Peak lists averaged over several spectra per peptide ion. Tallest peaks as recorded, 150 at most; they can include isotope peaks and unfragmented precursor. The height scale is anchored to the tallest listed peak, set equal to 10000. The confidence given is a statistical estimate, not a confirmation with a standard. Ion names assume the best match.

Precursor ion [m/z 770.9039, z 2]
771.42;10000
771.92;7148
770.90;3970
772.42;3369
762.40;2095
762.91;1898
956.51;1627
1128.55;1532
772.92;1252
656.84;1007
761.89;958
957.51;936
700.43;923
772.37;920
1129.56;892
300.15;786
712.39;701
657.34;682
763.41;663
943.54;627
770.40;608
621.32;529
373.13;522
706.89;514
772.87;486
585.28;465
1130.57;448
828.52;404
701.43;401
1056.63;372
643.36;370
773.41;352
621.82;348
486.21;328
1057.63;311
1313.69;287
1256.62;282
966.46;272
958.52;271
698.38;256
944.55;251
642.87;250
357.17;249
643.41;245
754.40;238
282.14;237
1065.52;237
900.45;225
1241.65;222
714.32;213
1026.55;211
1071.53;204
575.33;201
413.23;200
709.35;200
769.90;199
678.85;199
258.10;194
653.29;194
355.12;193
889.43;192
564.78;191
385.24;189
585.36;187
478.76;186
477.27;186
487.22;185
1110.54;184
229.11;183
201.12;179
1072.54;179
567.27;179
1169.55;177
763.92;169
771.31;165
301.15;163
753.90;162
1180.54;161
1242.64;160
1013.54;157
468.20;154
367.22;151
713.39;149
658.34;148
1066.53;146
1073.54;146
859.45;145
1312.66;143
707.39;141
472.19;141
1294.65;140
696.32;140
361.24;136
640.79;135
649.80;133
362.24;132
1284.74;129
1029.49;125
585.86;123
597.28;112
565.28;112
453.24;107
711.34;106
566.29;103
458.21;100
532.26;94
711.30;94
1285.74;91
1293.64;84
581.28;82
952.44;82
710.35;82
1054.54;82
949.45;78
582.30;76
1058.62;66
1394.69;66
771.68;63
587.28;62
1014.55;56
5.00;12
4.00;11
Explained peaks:
361.24  y3 +ITK
575.33  y5 +VD
712.39  y6 +H
859.45  y7 +F
956.51  y8 +P
478.76  y8^2
1071.53  y9 +D
1128.55  y10 +G
564.78  y10^2
1241.65  y11 +L
621.32  y11^2
1312.66  y12 +A
656.84  y12^2
229.11  b2 +EV
300.15  b3 +A
413.23  b4 +L
585.28  b6 +GD
966.46  b9 +PFH
1065.52  b10 +V
1180.54  b11 +D
1293.64  b12 +I
1394.69  b13 +T
1110.54  y10-18
1294.65  y12-18
282.14  b3-18
567.27  b6-18
201.12  a2
385.24  a4
761.89  prec-18^2
770.90  prec^2
357.17  int. ALGD
709.35  int. PFHVDI
301.15  b3 13C
565.28  y10^2 13C
621.82  y11^2 13C
657.34  y12^2 13C
710.35  int. PFHVDI 13C
713.39  y6 13C
957.51  y8 13C
958.52  y8 13C2
1066.53  b10 13C
1072.54  y9 13C
1073.54  y9 13C2
1129.56  y10 13C
1130.57  y10 13C2
1242.64  y11 13C
Top candidate: EVALGDPFHVDITK (secure, 99%)
Elemental formula: C70H109N17O22
Calculated monoisotopic mass: 1539.7933 Da
Residues whose order the peaks leave open: E1-V2

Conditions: The sample is from Zea mays. Spectra were acquired by CID fragmentation.